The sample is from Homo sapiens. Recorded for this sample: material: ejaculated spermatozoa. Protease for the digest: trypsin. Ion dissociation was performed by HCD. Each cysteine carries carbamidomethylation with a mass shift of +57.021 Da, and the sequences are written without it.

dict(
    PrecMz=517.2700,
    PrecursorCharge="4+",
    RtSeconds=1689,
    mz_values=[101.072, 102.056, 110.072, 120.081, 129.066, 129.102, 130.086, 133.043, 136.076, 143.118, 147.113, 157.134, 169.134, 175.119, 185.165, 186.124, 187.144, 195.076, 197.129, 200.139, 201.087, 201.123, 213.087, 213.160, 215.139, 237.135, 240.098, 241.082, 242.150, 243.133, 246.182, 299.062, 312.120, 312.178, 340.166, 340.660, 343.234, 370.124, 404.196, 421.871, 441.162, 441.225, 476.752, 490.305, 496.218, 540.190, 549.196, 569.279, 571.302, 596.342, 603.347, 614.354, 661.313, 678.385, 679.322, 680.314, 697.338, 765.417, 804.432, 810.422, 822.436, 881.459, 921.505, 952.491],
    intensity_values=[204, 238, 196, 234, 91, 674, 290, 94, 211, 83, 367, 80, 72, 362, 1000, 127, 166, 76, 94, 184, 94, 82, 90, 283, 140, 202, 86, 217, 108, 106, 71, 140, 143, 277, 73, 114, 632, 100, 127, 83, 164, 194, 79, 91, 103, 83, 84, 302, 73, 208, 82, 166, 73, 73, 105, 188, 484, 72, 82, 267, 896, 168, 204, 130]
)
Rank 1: AKLEATLQ(+0.98)EEAAIQQEHR (55%) / AKLEATLQEEAAIQQEHR via the M+1 peak (40%)
The extra dalton could be deamidation or an isotope peak.
Source protein: Mitochondrial proton/calcium exchanger protein (LETM1, O95202)
Protein positions: 464-481
Precursor neutral mass: 2065.051 Da
Peak labels for the first candidate: {"immonium Q": 101.07, "immonium E": 102.06, "immonium H": 110.07, "y1": 175.12, "b2": 200.14, "y2": 312.18, "y5-H2O^2+": 340.17, "y5-NH3^2+": 340.66, "y10^3+": 404.20, "y3": 441.23, "y8^2+": 476.75, "y4": 569.28, "b6-H2O": 596.34, "b6": 614.35, "y11-H2O^2+": 661.31, "y5-H2O": 679.32, "y5-NH3": 680.31, "y5": 697.34, "y6": 810.42, "y7": 881.46, "y8": 952.49}